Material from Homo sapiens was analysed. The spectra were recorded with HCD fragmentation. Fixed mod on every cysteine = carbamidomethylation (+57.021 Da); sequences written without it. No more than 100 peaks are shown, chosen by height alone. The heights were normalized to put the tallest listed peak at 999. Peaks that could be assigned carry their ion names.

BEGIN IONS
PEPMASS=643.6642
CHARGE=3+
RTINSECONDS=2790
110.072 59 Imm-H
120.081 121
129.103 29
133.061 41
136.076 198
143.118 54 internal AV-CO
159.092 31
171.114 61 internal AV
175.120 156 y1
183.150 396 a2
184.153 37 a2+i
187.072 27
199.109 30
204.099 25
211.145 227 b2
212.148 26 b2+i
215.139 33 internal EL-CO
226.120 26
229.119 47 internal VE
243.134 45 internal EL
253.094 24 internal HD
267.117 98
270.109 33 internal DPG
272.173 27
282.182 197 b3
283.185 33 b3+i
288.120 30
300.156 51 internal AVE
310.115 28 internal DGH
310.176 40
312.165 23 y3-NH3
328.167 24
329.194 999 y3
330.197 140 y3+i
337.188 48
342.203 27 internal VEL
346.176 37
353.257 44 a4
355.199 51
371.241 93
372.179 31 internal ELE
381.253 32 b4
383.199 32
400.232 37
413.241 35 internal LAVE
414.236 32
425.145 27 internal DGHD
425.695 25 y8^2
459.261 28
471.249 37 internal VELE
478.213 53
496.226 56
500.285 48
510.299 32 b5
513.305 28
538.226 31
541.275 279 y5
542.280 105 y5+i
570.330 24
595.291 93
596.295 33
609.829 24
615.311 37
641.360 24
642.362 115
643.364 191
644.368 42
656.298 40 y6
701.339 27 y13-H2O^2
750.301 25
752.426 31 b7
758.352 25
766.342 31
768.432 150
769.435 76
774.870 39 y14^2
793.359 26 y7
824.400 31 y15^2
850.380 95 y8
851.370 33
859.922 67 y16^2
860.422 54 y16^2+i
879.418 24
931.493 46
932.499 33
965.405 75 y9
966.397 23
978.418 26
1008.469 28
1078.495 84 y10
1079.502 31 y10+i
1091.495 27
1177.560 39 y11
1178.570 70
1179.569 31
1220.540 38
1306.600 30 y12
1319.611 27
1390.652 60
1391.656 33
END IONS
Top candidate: PLAVELEVLDGHDPDPGR
Confidence: very strong, 99%
PTMs: none | Chemical formula: C84H133N23O29 | Theoretical neutral mass: 1927.9640 Da | Error: +3.5 ppm | Matched intensity: 60% | Backbone bonds with an ion: 14 of 17 | Neutral mass: 1927.971 Da | Order taken from the database: P1-L2, P14-D15, P16-G17